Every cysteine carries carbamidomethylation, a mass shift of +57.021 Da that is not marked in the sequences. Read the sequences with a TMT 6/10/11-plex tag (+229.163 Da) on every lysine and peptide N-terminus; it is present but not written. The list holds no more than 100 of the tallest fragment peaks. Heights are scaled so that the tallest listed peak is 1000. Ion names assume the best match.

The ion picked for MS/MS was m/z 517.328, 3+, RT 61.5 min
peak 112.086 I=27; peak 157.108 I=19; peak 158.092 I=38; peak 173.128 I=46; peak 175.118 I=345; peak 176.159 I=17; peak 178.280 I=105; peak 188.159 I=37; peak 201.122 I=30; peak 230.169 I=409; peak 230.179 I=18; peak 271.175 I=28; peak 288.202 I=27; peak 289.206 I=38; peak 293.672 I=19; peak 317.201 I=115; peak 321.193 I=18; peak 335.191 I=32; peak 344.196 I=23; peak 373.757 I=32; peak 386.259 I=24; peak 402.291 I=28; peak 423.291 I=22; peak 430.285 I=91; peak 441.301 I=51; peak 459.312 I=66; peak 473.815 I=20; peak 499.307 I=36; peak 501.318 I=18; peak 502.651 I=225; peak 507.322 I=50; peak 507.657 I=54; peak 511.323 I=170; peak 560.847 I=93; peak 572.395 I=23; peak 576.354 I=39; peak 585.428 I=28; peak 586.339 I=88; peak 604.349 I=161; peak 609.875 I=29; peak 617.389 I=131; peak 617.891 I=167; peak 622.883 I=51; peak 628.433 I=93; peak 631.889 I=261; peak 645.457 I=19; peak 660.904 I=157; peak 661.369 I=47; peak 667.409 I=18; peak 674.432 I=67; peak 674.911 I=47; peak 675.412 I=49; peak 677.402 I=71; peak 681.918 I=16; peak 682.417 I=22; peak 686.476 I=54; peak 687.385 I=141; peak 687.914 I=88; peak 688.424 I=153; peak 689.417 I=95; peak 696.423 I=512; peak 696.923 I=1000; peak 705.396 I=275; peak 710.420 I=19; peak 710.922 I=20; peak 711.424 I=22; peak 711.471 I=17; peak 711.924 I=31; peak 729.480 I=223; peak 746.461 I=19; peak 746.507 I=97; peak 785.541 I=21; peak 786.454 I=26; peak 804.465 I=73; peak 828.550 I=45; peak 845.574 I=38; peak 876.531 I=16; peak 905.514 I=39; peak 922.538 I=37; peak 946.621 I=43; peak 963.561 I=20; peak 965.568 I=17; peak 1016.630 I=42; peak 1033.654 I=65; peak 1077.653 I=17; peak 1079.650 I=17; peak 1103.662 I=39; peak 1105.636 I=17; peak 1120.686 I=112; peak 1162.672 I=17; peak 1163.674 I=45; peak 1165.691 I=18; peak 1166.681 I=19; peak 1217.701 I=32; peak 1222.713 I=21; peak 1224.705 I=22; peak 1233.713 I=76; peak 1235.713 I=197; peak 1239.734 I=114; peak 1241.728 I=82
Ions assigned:
ion	m/z
y1	175.12
y2	288.20
y3	645.46
y4	746.51
y4(2+)	373.76
y5	845.57
y5(2+)	423.29
y6	946.62
y6(2+)	473.82
y7	1033.65
y8	1120.69
y8(2+)	560.85
y9(2+)	617.39
b1	317.20
b2	430.29
b4	604.35
b5	705.40
b6	804.47
b7	905.51
b8(2+)	631.89
b9(2+)	688.42
y1-18	157.11
y1-17	158.09
y2-17	271.18
y3-17	628.43
y4-17	729.48
y5-17	828.55
y7-17	1016.63
y8-17	1103.66
b3-18	499.31
b4-18	586.34
b5-18	687.39
b6-18	786.45
b8-18(2+)	622.88
a1	289.21
a2	402.29
a4	576.35
a5	677.40
parent-18(3+)	511.32
int LS-28	173.13
int LS	201.12
int TK-18	441.30
int TK	459.31
int TKL	572.40
imm(R-17)	112.09
tag ion	230.17
y9(2+) iso1	617.89
Putative peptide: SLSSTVTKLR
Reliability: very strong, 99%
Chemical formula: C62[13C]8H126N16[15N]2O20 | Monoisotopic mass: 1548.9605 Da | Share of listed intensity explained: 53% | Backbone bonds with an ion: 9 of 9 | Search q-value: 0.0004 | Source protein: Apolipoprotein A-I (APOA1, P02648) | Position in protein: 75-84 | Observed mass: 1548.962 Da | Residues whose order the peaks leave open: none

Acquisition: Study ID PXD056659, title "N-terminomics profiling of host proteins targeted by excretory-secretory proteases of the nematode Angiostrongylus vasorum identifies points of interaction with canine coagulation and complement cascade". Species in the dataset: Canis lupus familiaris and Angiostrongylus vasorum. The sample: material: serum; health: healthy; tmt channels: Angiostrongylus vasorum ESP-treated and PBS control, 5 dogs each; extract: post-polymer N-terminal peptides (TAILS). Proteins were subjected to digestion with trypsin. Instrument used: Orbitrap Fusion Lumos. Fragmentation used: HCD.